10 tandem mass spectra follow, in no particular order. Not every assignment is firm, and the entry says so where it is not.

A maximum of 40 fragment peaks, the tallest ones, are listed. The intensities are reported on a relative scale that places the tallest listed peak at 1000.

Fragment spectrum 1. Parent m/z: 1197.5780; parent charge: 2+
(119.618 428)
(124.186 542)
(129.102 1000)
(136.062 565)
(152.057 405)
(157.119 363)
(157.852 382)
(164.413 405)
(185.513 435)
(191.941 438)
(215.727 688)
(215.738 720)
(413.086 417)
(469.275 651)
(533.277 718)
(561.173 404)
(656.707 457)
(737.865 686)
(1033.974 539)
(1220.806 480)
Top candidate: unidentified
Neutral mass: 2393.141 Da

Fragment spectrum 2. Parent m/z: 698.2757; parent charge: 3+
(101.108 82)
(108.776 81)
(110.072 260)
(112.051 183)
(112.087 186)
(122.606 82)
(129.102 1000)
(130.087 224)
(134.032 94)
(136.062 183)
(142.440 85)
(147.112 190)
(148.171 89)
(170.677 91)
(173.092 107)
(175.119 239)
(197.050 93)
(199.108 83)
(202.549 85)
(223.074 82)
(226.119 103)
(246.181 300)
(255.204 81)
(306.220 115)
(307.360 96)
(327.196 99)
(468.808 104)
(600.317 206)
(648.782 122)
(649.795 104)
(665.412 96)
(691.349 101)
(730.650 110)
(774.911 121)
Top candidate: none found
Neutral mass: 2091.805 Da

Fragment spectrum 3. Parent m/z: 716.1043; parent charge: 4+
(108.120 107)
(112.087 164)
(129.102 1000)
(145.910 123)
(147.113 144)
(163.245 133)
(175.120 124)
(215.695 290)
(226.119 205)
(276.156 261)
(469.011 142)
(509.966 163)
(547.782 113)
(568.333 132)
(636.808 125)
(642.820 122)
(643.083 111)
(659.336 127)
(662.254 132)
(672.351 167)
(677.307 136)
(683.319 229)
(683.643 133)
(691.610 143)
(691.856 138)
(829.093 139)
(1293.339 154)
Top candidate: no peptide assigned
Neutral mass: 2860.388 Da

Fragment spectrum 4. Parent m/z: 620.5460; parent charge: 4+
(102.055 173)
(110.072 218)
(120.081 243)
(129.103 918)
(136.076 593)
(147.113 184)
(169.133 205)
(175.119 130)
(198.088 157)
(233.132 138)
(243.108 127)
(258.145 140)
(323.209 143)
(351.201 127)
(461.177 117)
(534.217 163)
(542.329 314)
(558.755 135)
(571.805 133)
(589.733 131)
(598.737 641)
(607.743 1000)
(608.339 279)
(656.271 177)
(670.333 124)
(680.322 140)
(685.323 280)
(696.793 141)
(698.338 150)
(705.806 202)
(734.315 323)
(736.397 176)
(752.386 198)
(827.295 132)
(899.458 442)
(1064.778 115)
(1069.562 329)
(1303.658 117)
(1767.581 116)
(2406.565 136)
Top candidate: none found
Neutral mass: 2478.155 Da

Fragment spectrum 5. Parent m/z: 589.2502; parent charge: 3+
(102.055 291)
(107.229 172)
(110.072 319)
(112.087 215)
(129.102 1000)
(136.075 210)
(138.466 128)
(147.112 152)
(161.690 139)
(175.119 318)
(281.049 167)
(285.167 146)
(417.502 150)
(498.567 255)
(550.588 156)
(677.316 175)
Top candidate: unidentified
Neutral mass: 1764.729 Da

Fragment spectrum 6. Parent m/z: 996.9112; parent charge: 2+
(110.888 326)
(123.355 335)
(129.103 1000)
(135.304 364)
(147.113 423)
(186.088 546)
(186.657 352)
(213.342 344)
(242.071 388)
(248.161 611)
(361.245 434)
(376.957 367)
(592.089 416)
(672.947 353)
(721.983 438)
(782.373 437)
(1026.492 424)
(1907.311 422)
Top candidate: unidentified
Neutral mass: 1991.808 Da

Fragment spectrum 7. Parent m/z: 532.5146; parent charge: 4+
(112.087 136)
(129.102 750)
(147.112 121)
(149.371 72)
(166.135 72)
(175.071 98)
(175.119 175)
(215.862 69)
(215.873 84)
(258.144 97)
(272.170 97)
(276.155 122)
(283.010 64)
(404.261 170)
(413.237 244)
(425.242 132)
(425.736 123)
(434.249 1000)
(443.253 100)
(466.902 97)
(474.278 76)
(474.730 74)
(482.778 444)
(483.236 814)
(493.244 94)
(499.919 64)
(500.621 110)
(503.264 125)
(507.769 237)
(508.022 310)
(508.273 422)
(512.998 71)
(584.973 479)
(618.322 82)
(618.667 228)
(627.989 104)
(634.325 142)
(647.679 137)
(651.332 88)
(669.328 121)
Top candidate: not identified
Neutral mass: 2126.029 Da

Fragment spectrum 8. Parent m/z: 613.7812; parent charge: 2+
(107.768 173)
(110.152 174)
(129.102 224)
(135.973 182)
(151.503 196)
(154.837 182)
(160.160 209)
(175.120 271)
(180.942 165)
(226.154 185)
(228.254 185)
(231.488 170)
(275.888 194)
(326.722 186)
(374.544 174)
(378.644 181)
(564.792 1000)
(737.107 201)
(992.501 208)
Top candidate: no reliable match
Neutral mass: 1225.548 Da

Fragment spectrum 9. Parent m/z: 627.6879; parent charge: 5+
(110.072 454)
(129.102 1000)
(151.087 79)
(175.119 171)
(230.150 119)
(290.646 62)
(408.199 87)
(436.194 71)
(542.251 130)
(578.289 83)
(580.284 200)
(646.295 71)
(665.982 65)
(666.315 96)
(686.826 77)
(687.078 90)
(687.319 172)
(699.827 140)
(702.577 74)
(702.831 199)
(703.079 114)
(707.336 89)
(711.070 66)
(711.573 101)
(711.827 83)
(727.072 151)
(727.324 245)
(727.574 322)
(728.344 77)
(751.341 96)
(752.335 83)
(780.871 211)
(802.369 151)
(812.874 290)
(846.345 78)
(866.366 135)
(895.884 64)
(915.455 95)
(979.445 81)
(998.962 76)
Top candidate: no peptide assigned
Neutral mass: 3133.403 Da

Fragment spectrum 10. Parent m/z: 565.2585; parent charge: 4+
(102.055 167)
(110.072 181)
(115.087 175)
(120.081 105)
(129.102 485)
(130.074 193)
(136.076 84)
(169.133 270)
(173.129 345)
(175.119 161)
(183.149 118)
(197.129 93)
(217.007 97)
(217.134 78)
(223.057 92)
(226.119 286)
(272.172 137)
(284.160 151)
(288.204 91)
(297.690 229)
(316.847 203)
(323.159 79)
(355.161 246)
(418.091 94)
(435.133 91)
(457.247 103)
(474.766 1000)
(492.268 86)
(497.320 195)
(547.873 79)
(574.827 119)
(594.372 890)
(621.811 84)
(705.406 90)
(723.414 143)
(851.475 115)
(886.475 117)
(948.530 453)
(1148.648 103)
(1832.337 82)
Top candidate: unassigned
Neutral mass: 2257.005 Da

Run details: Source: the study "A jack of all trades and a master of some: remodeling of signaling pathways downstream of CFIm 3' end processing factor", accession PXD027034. The sample was sourced from Homo sapiens. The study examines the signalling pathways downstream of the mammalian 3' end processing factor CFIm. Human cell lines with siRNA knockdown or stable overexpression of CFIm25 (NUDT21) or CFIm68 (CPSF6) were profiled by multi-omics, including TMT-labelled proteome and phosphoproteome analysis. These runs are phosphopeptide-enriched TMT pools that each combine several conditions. Acquisition was done on Q Exactive HF.